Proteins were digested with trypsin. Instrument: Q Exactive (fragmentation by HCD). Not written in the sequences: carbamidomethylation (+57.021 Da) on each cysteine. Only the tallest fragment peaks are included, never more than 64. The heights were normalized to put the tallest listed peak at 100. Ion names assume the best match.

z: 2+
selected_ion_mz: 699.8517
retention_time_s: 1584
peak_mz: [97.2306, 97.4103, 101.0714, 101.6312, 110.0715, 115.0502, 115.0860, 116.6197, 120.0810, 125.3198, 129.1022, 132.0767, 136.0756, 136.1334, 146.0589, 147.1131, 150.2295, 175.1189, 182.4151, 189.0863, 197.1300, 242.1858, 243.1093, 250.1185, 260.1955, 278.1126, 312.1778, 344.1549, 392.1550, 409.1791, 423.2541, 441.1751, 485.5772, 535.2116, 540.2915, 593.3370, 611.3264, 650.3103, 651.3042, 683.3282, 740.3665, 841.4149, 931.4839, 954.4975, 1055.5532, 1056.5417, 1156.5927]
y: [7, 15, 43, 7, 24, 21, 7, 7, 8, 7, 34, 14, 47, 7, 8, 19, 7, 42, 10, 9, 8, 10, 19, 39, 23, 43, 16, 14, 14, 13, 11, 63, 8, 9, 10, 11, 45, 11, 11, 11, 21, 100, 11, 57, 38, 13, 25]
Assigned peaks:
175.12,y1+
312.18,y2+
540.29,y4+
611.33,y5+
740.37,y6+
841.41,y7+
954.50,y8+
1055.55,y9+
1156.59,y10+
115.05,b2+
243.11,b3+
344.15,b4+
101.07,imm. Q
110.07,imm. H
Hits: {"GGQTTLTEAEVHR": "99%"}
PTMs: none
Precursor mass error: -0.8 ppm
Explained intensity: 48%
Backbone bonds with an ion: 10 of 12
Residues whose order the peaks leave open: E10-V11